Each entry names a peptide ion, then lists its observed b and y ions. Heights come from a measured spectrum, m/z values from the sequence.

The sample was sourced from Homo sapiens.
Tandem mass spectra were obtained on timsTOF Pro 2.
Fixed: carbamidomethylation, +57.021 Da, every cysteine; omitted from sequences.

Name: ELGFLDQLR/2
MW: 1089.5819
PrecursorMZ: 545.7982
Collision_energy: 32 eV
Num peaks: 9
288.203 718 y2+
300.155 286 b3+
416.262 483 y3+
531.289 919 y4+
560.308 567 b5+
644.373 999 y5+
791.441 300 y6+
848.462 900 y7+
961.547 525 y8+

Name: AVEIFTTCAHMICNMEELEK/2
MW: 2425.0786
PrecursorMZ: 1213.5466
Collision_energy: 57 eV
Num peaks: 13
300.155 559 b3+
389.239 999 y3+
518.282 444 y4+
647.325 546 y5+
661.356 683 b6+
778.365 337 y6+
892.408 307 y7+
922.434 282 b8+
993.471 102 b9+
1052.439 324 y8+
1130.530 256 b10+
1261.570 333 b11+
1374.654 401 b12+

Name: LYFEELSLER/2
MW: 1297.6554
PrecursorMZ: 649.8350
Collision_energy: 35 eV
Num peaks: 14
277.155 292 b2+
304.162 80 y2+
417.246 91 y3+
424.223 187 b3+
504.278 302 y4+
553.266 65 b4+
617.362 377 y5+
682.308 59 b5+
746.404 767 y6+
795.392 22 b6+
875.447 999 y7+
882.424 76 b7+
1022.515 923 y8+
1185.579 162 y9+

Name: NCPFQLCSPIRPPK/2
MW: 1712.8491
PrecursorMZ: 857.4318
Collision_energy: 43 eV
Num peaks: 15
275.081 999 b2+
341.218 635 y3+
372.134 655 b3+
497.319 602 y4+
610.404 854 y5+
647.261 556 b5+
707.456 509 y6+
760.345 199 b6+
794.488 265 y7+
954.519 741 y8+
1007.407 86 b8+
1067.603 503 y9+
1195.662 655 y10+
1373.645 337 b11+
1470.698 199 b12+

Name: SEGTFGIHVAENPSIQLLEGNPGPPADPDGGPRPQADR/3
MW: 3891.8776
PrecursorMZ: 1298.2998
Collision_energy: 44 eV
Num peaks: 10
477.249 999 y9++
583.289 652 y11++
692.325 695 b7+
829.384 440 b8+
928.452 490 b9+
953.491 434 y9+
1128.532 230 b11+
1165.571 273 y11+
1307.151 143 b26++
1470.704 968 b29++

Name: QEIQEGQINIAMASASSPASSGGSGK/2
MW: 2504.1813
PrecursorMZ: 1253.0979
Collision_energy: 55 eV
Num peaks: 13
371.193 841 b3+
579.273 691 y7+
628.294 791 b5+
685.315 999 b6+
747.363 416 y9+
813.374 583 b7+
921.427 558 y11+
926.458 441 b8+
992.464 682 y12+
1079.496 833 y13+
1150.533 566 y14+
1281.574 941 y15+
1355.662 466 b12+

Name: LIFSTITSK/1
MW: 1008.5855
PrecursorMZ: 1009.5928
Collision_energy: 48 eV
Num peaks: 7
374.244 999 b3+
448.277 479 y4+
461.276 428 b4+
562.324 714 b5+
636.356 185 y6+
776.455 428 b7+
783.425 756 y7+

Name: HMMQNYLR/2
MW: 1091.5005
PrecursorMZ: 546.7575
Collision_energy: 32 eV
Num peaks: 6
288.203 371 y2+
528.206 543 b4+
642.249 500 b5+
693.368 147 y5+
824.408 330 y6+
955.449 999 y7+

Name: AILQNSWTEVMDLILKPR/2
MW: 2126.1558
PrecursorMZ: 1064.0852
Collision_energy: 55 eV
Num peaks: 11
400.267 641 y3+
513.351 999 y4+
626.435 879 y5+
627.346 611 b6+
739.519 708 y6+
854.546 522 y7+
985.586 67 y8+
1043.516 492 b9+
1084.655 485 y9+
1213.697 268 y10+
1314.745 708 y11+

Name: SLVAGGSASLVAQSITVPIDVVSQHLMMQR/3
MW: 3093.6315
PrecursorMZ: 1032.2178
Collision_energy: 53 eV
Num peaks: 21
371.229 938 b4+
428.250 408 b5+
565.258 489 y4+
572.304 421 b7+
643.341 190 b8+
678.343 550 y5+
777.400 822 y13++
815.401 544 y6+
826.934 530 y14++
877.458 999 y15++
934.000 387 y16++
943.460 184 y7+
1030.492 883 y8+
1041.545 707 y18++
1077.064 605 y19++
1129.561 564 y9+
1141.621 163 b13+
1226.656 686 y22++
1228.629 394 y10+
1398.231 700 y27++
1553.793 564 y13+